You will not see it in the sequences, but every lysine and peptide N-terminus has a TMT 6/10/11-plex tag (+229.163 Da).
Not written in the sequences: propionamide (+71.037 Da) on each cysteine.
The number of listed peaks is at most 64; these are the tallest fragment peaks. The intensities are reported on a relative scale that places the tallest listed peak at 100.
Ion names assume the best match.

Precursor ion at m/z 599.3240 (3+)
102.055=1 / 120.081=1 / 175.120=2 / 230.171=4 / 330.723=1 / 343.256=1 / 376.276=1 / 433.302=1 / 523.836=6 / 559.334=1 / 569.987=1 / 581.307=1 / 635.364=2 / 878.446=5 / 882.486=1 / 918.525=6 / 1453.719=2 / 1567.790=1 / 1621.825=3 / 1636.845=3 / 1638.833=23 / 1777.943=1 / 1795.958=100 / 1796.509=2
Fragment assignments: 175.120 y1+ | 330.723 y3++ | 918.525 y5+ | 581.307 y7++ | 1453.719 y9+ | 343.256 b1+ | 635.364 b3+ | 878.446 b5+ | 1795.958 parent+ | 102.055 immonium E | 230.171 tag ion
Match: IYEQDEEKQR (90%)
PTMs: only the fixed ones
Elemental formula: C72[13C]8H128N18[15N]2O26
Bonds covered: 5 of 9
Protein match: Glyoxalase domain-containing protein 4 (Glod4, Q9CPV4)
Observed mass: 1794.950 Da
Order taken from the database: Y2-E3, Q4-D5, K8-Q9

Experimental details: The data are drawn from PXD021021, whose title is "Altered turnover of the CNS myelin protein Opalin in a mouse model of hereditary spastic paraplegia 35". Organism(s): Mus musculus. Sample details: material: brain myelin; mixed conditions: wild type and FA2H knockout at 6, 13 and 17 months. Protease for the digest: trypsin. Note that the instrument was LTQ Orbitrap Velos. Where isotope peaks gave a fragment's charge, it was converted to its singly charged m/z.